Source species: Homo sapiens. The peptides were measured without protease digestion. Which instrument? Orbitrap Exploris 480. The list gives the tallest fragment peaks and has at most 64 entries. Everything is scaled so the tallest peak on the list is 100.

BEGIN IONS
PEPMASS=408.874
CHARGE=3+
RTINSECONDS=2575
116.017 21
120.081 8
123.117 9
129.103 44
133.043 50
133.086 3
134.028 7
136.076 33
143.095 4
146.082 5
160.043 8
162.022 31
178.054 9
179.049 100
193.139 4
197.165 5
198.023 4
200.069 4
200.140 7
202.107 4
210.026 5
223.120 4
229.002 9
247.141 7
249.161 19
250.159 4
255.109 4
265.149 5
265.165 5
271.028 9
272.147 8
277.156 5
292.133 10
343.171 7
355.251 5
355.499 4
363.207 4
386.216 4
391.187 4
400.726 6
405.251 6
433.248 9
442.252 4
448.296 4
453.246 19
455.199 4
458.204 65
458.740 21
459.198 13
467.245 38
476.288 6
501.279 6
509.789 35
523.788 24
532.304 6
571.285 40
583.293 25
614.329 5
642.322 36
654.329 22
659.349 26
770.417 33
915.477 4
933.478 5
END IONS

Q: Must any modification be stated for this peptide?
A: Yes, record carbamidomethylation on C10.

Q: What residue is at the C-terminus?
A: C = cysteine.

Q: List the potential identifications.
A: DRADLAKYIC[Carbamidomethyl], probability 99%

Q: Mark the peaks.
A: imm. C(cam) = 133.043, imm. Y = 136.076, y1 = 179.049, int AK = 200.140, int YI-28 = 249.161, b2-17 = 255.109, int YI = 277.156, y2 = 292.133, b3 = 343.171, int KYI = 405.251, y3 = 455.199, b4 = 458.204, b8^2 = 467.245, int LAKY = 476.288, b9^2 = 523.788, b5 = 571.285, y4 = 583.293, a6 = 614.329, b6 = 642.322, y5 = 654.329, b7 = 770.417, b8-18 = 915.477, b8 = 933.478

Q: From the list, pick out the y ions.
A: y1, y2, y3, y4 and y5.

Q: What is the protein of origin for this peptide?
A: Albumin (ALB, P02768), residues 280 to 289; the same sequence is also encoded elsewhere (other genes: 1).